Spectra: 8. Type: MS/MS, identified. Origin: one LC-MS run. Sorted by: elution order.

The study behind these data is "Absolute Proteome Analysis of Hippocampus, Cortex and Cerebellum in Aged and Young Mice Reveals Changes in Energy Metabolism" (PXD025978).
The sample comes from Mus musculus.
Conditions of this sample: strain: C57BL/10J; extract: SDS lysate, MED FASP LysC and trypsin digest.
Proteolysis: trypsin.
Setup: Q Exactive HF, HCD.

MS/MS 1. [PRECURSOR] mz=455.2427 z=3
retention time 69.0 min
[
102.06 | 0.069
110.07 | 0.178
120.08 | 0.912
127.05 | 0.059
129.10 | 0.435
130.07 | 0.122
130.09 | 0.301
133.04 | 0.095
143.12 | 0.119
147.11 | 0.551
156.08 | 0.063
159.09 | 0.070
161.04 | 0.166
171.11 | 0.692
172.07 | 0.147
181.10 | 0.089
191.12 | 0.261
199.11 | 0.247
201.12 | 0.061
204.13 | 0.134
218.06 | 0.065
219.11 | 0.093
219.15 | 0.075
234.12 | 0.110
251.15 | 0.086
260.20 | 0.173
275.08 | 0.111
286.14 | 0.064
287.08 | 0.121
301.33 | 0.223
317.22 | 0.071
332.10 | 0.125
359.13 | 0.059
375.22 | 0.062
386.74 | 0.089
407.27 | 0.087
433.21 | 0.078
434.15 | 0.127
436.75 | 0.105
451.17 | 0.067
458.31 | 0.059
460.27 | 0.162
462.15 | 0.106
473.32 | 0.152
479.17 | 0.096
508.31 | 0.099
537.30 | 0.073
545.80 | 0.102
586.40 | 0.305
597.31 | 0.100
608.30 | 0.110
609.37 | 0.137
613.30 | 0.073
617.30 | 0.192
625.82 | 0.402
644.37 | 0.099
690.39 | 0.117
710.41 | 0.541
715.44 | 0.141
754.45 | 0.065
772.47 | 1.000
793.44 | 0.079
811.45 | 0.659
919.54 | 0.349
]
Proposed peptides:
#1 IGCGNFGELRLGK, probability 0.99
Neutral mass: 1362.706 Da
Order not shown by the fragments: G4-N5
Fragment annotation: y7 = 772.47, imm. F = 120.08, b2 = 171.11, y1 = 147.11, y1-18 = 129.10, y12^2 = 625.82, y8 = 919.54, y5 = 586.40, y1-17 = 130.09, y12-17^2 = 617.30, GC internal = 161.04, y8^2 = 460.27, y4 = 473.32, GN internal = 172.07, y6 = 715.44, y2 = 204.13, GCGN internal = 332.10, a2 = 143.12, CGN internal = 275.08, y10^2 = 545.80, y11^2 = 597.31, GC-28 internal = 133.04, y7^2 = 386.74, y3 = 317.22, imm. E = 102.06, y7-18 = 754.45, GCG internal = 218.06

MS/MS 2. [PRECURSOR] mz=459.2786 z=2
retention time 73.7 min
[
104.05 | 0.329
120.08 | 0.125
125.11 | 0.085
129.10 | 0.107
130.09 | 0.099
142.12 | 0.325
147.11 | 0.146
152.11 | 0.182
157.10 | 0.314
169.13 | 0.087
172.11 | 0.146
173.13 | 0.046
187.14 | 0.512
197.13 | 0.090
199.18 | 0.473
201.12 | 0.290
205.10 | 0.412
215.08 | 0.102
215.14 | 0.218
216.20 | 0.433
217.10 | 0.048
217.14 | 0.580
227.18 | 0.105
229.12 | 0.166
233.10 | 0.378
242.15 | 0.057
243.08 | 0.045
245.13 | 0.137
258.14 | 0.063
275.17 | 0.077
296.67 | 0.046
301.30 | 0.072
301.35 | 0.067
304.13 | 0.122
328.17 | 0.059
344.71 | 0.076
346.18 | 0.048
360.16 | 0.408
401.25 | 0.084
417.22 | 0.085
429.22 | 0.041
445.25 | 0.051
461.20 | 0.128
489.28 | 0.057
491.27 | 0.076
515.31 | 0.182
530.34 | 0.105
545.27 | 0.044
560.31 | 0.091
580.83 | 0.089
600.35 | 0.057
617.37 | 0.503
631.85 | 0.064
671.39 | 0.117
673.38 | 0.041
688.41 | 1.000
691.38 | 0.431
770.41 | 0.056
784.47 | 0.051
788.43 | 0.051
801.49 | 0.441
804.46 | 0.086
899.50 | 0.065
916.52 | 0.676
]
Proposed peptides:
#1 LLSLCLQK, probability 0.90
Protein: STE20/SPS1-related proline-alanine-rich protein kinase (Stk39, Q9Z1W9)
Neutral mass: 916.543 Da
Order not shown by the fragments: S3-L4, C5-L6
Fragment annotation: a2 = 199.18, y6 = 691.38, y1 = 147.11, y1-18 = 129.10, b2 = 227.18, y1-17 = 130.09, y7 = 804.46, y2 = 275.17, y4 = 491.27, y2-17 = 258.14
Likely interfering peptide: LTMLDIASNRIK, charge 3, m/z 458.93; its peaks: b2 = 215.14, b3 = 346.18, y4 = 530.34, y5 = 617.37, y6 = 688.41, y7 = 801.49, y8 = 916.52

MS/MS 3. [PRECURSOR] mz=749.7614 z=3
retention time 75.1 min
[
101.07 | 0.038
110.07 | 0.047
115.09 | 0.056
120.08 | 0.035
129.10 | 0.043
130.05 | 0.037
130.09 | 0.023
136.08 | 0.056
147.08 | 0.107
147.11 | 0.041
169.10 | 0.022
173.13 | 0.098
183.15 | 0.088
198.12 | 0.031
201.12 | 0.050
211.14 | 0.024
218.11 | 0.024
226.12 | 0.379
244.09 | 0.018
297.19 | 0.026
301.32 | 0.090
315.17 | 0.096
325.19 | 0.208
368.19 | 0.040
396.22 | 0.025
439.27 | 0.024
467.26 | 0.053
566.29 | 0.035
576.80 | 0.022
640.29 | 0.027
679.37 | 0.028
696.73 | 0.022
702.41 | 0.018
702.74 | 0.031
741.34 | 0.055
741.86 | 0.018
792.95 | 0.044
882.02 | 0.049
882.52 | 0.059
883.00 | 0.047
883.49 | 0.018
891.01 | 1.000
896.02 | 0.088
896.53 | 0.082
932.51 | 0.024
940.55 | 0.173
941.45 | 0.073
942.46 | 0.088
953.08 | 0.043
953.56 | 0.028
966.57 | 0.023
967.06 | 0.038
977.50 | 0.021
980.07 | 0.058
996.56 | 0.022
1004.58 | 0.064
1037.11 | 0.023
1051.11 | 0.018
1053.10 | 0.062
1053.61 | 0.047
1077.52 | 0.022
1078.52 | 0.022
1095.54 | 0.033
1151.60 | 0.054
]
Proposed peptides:
#1 AAPQVPVPRGPSAPAPRVAIPAQ, probability 0.90
Protein: Gamma-tubulin complex component 2 (Tubgcp2, Q921G8)
Neutral mass: 2246.262 Da
Order not shown by the fragments: P6-V7, P8-I20
Fragment annotation: y18^2 = 891.01, PQ internal = 226.12, PQV internal = 325.19, y19^2 = 940.55, y1 = 147.08, y3 = 315.17, IP-28 internal = 183.15, y20^2 = 1004.58, y21^2 = 1053.10, a2 = 115.09, b5 = 467.26, y16^2 = 792.95, b4 = 368.19, imm. Q = 101.07, b20^2 = 967.06, y1-17 = 130.05, PQ-28 internal = 198.12, y21^3+i = 702.74, APQV internal = 396.22, a5 = 439.27, IP internal = 211.14, y2 = 218.11, AP internal = 169.10, y21^3 = 702.41, b22^2 = 1051.11

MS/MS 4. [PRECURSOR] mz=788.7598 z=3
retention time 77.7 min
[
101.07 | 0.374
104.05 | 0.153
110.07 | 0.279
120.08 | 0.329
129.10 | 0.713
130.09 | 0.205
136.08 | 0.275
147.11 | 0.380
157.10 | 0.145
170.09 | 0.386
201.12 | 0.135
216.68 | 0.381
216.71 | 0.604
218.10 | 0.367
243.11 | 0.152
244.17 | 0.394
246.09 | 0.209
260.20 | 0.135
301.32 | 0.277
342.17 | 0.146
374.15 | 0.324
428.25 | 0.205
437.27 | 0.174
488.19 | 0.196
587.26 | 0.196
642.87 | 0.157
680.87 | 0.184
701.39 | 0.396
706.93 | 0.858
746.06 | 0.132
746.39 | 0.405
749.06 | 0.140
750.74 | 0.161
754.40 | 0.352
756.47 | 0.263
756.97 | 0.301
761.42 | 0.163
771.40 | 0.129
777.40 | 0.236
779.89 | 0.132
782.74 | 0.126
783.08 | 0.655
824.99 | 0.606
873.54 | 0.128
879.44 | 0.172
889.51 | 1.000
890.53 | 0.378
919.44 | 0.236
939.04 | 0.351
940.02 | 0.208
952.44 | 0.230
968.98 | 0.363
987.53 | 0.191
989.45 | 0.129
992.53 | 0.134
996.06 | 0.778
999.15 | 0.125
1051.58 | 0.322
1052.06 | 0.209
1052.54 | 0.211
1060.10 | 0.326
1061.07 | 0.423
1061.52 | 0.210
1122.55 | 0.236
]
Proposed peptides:
#1 NMQNVEHVPLTLDRAMRLVK, probability 0.90
Protein: Proteasome subunit beta type-1 (Psmb1, O09061)
Neutral mass: 2363.258 Da
Order not shown by the fragments: N1-M2, P9-D13, R14-V19
Fragment annotation: y15^2 = 889.51, y12^2 = 706.93, y17^2 = 996.06, y1-18 = 129.10, precursor-17^3 = 783.08, y14^2 = 824.99, y1 = 147.11, imm. Q = 101.07, a2 = 218.10, y16^2 = 939.04, y18^2 = 1060.10, b3 = 374.15, y18-17^2 = 1051.58, y13^2+i = 756.97, imm. H = 110.07, y13^2 = 756.47, b8 = 952.44, b2 = 246.09, y1-17 = 130.09, b4 = 488.19, b5 = 587.26, y7^2 = 437.27, imm. M = 104.05, QN internal = 243.11, QNV internal = 342.17, y7 = 873.54

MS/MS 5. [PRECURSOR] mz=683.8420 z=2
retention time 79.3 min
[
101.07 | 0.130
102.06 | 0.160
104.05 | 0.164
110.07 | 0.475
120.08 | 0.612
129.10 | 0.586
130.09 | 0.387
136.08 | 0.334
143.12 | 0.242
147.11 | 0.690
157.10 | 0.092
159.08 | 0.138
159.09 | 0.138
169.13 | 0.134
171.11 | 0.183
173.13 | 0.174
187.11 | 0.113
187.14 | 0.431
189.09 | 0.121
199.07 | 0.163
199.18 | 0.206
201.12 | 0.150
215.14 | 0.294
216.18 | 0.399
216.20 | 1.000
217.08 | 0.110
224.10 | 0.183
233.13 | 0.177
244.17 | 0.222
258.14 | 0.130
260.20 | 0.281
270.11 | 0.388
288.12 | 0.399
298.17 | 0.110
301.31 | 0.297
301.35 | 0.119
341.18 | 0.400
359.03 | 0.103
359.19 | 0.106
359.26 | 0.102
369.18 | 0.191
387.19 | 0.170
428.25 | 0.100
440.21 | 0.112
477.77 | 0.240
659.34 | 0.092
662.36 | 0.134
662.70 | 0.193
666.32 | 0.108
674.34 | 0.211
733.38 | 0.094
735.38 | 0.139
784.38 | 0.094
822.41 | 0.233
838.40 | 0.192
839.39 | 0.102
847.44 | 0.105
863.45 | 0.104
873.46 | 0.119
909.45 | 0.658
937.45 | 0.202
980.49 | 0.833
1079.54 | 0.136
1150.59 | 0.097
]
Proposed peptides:
#1 ESAVASSCWSVLK, probability 0.90
Protein: Mitoguardin 1 (Miga1, Q4QQM5)
Neutral mass: 1365.669 Da
Order not shown by the fragments: E1-S2, C8-S10
Fragment annotation: y9 = 980.49, y1 = 147.11, y8 = 909.45, y1-18 = 129.10, b3 = 288.12, b3-18 = 270.11, y1-17 = 130.09, y2 = 260.20, y7 = 822.41, b4-18 = 369.18, b4 = 387.19, b2-18 = 199.07, a1 = 102.06, y6 = 735.38, imm. W = 159.09, y10 = 1079.54, SAV internal = 258.14, a2 = 189.09, b5-18 = 440.21, b2 = 217.08, y6-18^2 = 359.19, y3 = 359.26, y11 = 1150.59

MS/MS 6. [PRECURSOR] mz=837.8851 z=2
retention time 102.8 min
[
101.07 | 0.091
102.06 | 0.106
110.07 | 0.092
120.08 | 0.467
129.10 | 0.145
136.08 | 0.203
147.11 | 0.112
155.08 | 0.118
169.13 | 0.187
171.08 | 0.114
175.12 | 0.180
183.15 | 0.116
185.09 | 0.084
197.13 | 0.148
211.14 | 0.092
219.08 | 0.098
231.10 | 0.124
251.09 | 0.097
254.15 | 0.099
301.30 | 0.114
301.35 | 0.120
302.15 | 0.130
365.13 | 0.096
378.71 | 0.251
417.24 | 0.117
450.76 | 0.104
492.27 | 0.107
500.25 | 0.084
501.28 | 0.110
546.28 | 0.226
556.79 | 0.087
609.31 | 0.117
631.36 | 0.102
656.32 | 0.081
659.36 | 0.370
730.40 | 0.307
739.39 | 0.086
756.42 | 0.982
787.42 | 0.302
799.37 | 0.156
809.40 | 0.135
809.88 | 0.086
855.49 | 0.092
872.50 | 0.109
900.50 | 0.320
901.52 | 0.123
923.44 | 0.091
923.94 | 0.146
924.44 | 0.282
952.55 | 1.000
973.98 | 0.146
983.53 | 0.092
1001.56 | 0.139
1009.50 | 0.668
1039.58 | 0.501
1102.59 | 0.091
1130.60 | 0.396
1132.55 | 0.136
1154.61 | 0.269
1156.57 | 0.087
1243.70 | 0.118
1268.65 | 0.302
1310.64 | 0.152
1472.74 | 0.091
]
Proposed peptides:
#1 FCNPGFPIGCYITDK, probability 0.90
Protein: Transmembrane 9 superfamily member 2 (Tm9sf2, P58021)
Neutral mass: 1673.756 Da
Order not shown by the fragments: F1-C2, P4-G5, P7-I8, G9-D14
Fragment annotation: y9 = 1009.50, imm. F = 120.08, imm. Y = 136.08, y7 = 799.37, y12 = 1310.64, y1-18 = 129.10, y1 = 147.11, b2 = 251.09, b3 = 365.13, y10 = 1156.57

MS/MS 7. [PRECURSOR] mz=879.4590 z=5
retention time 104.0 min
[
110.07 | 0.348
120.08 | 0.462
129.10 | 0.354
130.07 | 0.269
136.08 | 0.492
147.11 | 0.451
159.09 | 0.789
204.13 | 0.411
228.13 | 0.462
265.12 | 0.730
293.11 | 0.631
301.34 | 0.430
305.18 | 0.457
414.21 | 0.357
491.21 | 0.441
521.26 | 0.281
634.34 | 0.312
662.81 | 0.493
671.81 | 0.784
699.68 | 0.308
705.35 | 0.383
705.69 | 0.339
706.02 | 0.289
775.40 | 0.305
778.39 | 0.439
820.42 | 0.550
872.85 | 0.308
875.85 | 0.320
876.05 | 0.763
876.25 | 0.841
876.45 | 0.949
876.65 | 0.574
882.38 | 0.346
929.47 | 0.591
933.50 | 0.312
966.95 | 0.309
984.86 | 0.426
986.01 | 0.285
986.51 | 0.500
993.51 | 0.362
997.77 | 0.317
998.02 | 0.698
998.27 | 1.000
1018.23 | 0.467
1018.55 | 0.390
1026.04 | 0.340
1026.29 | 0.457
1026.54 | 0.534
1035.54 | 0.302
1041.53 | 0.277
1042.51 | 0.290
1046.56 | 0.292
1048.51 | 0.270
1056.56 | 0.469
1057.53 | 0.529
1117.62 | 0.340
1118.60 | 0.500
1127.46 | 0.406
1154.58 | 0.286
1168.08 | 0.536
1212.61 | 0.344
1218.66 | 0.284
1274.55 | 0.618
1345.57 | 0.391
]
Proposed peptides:
#1 EYIGHRDGIWDVSVTRTQPIVLGTASADHTALLWSIETGK, probability 0.90
Protein: WD repeat-containing protein 37 (Wdr37, Q8CBE3)
Neutral mass: 4392.259 Da
Order not shown by the fragments: E1-Y2, I3-I9, W10-D11, S13-Q18, P19-I20, G23-H29, A31-L32, S35-E37
Fragment annotation: precursor-17^5+2i = 876.45, precursor-17^5+i = 876.25, imm. W = 159.09, b11^2 = 671.81, precursor-17^5 = 876.05, a2 = 265.12, b2 = 293.11, y18^2 = 929.47, precursor-17^5+3i = 876.65, y7 = 820.42, y20-18^2 = 1026.54, b18^2 = 1057.53, y19^2+i = 986.51, b11-18^2 = 662.81, imm. Y = 136.08, y3 = 305.18, y1 = 147.11, y28^3 = 984.86, y2 = 204.13, b18^3 = 705.35, y1-18 = 129.10, imm. H = 110.07, y10 = 1117.62, precursor-18^5 = 875.85, y6 = 634.34, y8 = 933.50, b20^3 = 775.40, y20^2 = 1035.54, y19^2 = 986.01, y11 = 1218.66, b9^2 = 521.26, b18-18^2 = 1048.51

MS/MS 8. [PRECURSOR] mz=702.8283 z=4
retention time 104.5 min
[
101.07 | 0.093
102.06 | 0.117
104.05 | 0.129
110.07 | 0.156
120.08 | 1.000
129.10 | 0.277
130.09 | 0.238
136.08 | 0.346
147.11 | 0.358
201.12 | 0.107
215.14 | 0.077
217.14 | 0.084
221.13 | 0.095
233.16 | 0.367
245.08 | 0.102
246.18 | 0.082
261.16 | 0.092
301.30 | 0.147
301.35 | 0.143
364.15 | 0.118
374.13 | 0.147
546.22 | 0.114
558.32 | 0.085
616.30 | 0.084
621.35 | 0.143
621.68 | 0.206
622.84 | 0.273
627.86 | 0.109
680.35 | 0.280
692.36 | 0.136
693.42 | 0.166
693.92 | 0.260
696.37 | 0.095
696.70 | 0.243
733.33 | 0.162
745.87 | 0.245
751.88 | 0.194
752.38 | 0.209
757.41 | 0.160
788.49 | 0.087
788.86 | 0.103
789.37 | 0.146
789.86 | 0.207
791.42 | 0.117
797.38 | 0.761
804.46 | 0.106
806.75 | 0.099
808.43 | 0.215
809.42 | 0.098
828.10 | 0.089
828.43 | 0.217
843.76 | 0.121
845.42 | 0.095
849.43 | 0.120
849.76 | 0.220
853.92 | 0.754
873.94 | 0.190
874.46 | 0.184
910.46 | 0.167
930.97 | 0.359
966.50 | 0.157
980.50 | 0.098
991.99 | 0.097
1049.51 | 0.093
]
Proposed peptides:
#1 EDFATFDYILCMDESNLRDLNRK, probability 0.99
Protein: Low molecular weight phosphotyrosine protein phosphatase (Acp1, Q9D358)
Neutral mass: 2807.284 Da
Order not shown by the fragments: E1-D2, F3-F6, S15-R22
Fragment annotation: imm. F = 120.08, y13^2 = 797.38, y14^2 = 853.92, y1 = 147.11, imm. Y = 136.08, y11^2 = 680.35, y1-18 = 129.10, y10^2 = 622.84, y12^2 = 745.87, y1-17 = 130.09, y13-17^2+2i = 789.86, y15^2 = 910.46, b3-18 = 374.13, y13-17^2+i = 789.37, imm. M = 104.05, a3 = 364.15, a1 = 102.06, b5-18 = 546.22, y13-17^2 = 788.86, b2 = 245.08, y16^2 = 991.99, y17^2 = 1049.51, y9^2 = 558.32